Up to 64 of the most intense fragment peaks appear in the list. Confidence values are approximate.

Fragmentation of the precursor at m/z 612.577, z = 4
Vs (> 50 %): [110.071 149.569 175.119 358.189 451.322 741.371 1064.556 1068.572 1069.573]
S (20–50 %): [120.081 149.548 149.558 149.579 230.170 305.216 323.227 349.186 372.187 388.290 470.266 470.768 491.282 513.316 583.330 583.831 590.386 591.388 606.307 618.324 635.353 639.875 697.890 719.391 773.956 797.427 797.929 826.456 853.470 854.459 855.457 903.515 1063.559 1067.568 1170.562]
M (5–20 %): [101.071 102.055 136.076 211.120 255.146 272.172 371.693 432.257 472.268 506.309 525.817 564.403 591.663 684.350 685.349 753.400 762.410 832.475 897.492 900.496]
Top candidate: ARPFPDGLAEDIDK[TMTpro]GEVSAR [secure, 99%]
Calculated mass: 2446.2777 Da; Share of listed intensity explained: 25%; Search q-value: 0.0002; Protein: Elongation factor 2 (Eef2, P58252); Location: 606-625; Observed mass: 2446.279 Da; Order not fixed by the main ion series: A1-F4, P5-D6, A9-D11, G15-E16, V17-A19
Ion assignments:
m/z 102.055: Imm-E
m/z 120.081: Imm-F
m/z 175.119: y(1)
m/z 211.120: b(2)-NH3
m/z 305.216: cleaved tag
m/z 432.257: y(4)
m/z 472.268: b(4)
m/z 525.817: y(7)++
m/z 583.330: y(8)++
m/z 583.831: y(8)++ 13C
m/z 618.324: y(6)
m/z 639.875: y(9)++
m/z 684.350: b(6)
m/z 741.371: b(7)
m/z 753.400: y(11)-NH3++
m/z 797.427: y(12)++
m/z 797.929: y(12)++ 13C
m/z 826.456: a(8)
m/z 854.459: b(8)

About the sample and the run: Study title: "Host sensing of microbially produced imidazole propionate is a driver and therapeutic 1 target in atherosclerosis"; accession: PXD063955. The sample under study is from Mus musculus. Enzyme: trypsin. Fragment spectra were generated by HCD and measured on Orbitrap Fusion.